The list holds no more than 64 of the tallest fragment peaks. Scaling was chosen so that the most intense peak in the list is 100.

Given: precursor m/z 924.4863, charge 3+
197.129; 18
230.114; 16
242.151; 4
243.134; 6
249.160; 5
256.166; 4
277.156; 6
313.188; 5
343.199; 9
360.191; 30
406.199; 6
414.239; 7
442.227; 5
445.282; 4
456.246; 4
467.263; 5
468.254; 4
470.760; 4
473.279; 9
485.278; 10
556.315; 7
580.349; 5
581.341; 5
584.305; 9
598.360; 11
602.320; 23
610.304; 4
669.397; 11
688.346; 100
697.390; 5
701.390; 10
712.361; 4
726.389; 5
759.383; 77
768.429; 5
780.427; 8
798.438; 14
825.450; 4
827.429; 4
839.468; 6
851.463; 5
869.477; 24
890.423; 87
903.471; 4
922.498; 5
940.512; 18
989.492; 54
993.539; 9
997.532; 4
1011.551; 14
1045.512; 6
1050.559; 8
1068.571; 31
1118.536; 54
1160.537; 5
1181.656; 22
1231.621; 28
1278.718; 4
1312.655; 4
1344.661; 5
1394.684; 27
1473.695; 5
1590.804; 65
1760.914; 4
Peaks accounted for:
mz,ion
197.129,internal PV
230.114,b2
242.151,internal QL
243.134,internal LE
249.160,internal YL-28
256.166,internal LAA
277.156,internal YL
313.188,internal QLA
343.199,b3
360.191,internal PVY
406.199,internal YLE
414.239,b4
467.263,b5-18
473.279,internal LPVY
485.278,b5
580.349,b6-18
598.360,b6
602.320,internal PVYLE
669.397,b7
688.346,y6
701.390,internal PVYLEV
759.383,y7
780.427,b8-18
798.438,b8
851.463,b9-18
869.477,b9
890.423,y8
922.498,b10-18
940.512,b10
989.492,y9
993.539,b11-18
1011.551,b11
1050.559,b12-18
1068.571,b12
1118.536,y10
1181.656,b13
1231.621,y11
1278.718,b14
1394.684,y12
1590.804,y14
1760.914,y16
Matches:
* TQLAALAEAAAGLPVYLEVMAPMVADR (confidence 99%)
Elemental formula: C123H203N31O37S2; Precursor mass error: -1.0 ppm; Share of listed intensity explained: 88%; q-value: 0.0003; Source protein: Phosphoenolpyruvate-protein phosphotransferase (ptsI, A0ABY3ZB37); Precursor neutral mass: 2770.437 Da; Order taken from the database: T1-Q2, P22-R27

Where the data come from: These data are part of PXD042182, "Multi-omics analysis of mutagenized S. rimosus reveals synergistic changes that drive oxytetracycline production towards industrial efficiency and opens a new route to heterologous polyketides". Species sampled: Streptomyces rimosus subsp. rimosus. Sample details: material: cells. Digested with trypsin. Spectra from Q Exactive HF. Note that fragments of known charge are reported as if singly charged.